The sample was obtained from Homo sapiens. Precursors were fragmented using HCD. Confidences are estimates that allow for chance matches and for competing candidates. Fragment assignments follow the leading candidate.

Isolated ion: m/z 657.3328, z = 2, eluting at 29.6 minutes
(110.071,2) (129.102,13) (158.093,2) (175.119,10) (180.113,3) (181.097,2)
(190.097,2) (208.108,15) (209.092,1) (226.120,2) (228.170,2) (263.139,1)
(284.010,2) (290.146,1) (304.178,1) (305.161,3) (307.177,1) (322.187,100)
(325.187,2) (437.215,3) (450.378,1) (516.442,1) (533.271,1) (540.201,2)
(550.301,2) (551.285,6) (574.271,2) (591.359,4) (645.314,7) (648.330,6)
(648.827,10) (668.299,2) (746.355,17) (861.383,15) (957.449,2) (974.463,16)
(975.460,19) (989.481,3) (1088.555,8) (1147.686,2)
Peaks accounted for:
* 175.12 = y1
* 322.19 = y2
* 437.22 = y3
* 574.27 = y4
* 645.31 = y5
* 746.36 = y6
* 861.38 = y7
* 989.48 = y8
* 1088.56 = y9
* 226.12 = b2
* 325.19 = b3
* 158.09 = y1-17
* 304.18 = y2-18
* 305.16 = y2-17
* 208.11 = b2-18
* 209.09 = b2-17
* 307.18 = b3-18
* 550.30 = b5-18
* 551.29 = b5-17
* 974.46 = b9-18
* 975.46 = b9-17
* 648.33 = precursor-18^2+
* 648.83 = precursor-17^2+
* 228.17 = int VK
* 110.07 = imm(H)
Call: QPVKDTAHDFR
How sure: confident
Lower-ranked matches: none in contention
Monoisotopic mass: 1312.6524 Da | Error: -1.0 ppm | Source protein: E3 ubiquitin-protein ligase TRIM35 (TRIM35, Q9UPQ4) | Precursor neutral mass: 1312.651 Da